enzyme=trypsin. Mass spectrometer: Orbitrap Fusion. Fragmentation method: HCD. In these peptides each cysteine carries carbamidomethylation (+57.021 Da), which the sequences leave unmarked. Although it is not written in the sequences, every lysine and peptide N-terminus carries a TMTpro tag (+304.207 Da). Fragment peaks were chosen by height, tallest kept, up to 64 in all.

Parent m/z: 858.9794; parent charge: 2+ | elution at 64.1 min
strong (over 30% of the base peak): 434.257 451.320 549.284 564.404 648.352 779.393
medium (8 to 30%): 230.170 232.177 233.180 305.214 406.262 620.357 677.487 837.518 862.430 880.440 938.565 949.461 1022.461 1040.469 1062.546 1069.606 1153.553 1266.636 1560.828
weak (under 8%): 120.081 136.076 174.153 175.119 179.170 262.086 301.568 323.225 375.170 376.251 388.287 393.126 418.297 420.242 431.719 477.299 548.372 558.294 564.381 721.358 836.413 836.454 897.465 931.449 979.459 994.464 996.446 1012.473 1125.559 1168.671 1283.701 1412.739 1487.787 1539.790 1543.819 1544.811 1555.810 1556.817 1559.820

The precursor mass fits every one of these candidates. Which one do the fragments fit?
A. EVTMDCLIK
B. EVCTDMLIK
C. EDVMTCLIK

Option C, EDVMTCLIK.

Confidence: 99%
Peak annotations: b2 (549.28), y1 (451.32), b3 (648.35), y2 (564.40), b1 (434.26), b4 (779.39), b7 (1153.55), b6 (1040.47), cleaved tag (305.21), y3 (677.49), b8 (1266.64), b5 (880.44), y5 (938.57), y4 (837.52), b6-H2O (1022.46), y6 (1069.61), b5-H2O (862.43), a1 (406.26), a3 (620.36), a7 (1125.56), a6 (1012.47), y7 (1168.67), internal MTC (393.13), internal TCL (375.17), y8 (1283.70), internal TC (262.09)